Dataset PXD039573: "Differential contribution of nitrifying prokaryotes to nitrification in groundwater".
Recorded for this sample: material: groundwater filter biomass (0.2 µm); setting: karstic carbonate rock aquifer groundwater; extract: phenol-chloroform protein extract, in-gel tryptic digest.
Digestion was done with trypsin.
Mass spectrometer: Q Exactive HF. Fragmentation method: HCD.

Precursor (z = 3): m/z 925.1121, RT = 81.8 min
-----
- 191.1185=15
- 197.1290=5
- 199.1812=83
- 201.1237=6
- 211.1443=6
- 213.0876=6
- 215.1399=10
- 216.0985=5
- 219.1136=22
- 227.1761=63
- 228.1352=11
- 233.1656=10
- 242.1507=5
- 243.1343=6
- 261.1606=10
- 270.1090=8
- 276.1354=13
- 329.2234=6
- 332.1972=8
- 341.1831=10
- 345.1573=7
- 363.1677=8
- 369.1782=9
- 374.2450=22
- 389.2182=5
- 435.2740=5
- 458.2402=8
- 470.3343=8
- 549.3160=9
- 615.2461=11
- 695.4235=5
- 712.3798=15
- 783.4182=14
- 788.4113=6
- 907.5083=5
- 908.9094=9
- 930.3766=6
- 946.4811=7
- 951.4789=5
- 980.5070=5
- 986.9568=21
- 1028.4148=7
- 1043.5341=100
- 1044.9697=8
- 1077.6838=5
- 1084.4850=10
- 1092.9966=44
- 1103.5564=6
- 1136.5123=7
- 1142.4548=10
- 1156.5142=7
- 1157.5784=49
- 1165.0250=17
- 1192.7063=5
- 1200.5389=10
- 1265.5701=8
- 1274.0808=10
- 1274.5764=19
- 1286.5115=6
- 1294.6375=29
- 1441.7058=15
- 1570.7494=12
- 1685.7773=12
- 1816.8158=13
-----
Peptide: IIFAGSPDGVMDEFHNPYAYNLFR (99%)
Modifications: none | Formula: C129H181N31O36S | Calculated monoisotopic mass: 2772.3006 Da | Error: +5.0 ppm | Matched intensity: 83% | Bonds covered: 18 of 23 | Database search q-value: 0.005 | Observed mass: 2772.314 Da
Fragment matches: 191.1185 internal FA-CO; 199.1812 a2; 213.0876 internal PD; 216.0985 internal AGS; 219.1136 internal FA; 227.1761 b2; 228.1352 internal NL; 233.1656 internal IF-CO; 261.1606 internal IF; 270.1090 internal PDG; 276.1354 internal FAG; 332.1972 internal IFA; 363.1677 internal FAGS; 369.1782 internal PDGV; 374.2450 b3; 389.2182 internal IFAG; 435.2740 y3; 549.3160 y4; 615.2461 internal PDGVMD; 712.3798 y5; 783.4182 y6; 908.9094 y14²⁺; 946.4811 y7; 986.9568 y16²⁺; 1043.5341 y8; 1084.4850 y18-NH3²⁺; 1092.9966 y18²⁺; 1136.5123 y19²⁺; 1156.5142 y20-NH3²⁺; 1157.5784 y9; 1165.0250 y20²⁺; 1200.5389 y21²⁺; 1265.5701 y22-NH3²⁺; 1274.0808 y22²⁺; 1274.5764 y22²⁺ M+1; 1294.6375 y10; 1441.7058 y11; 1570.7494 y12; 1685.7773 y13; 1816.8158 y14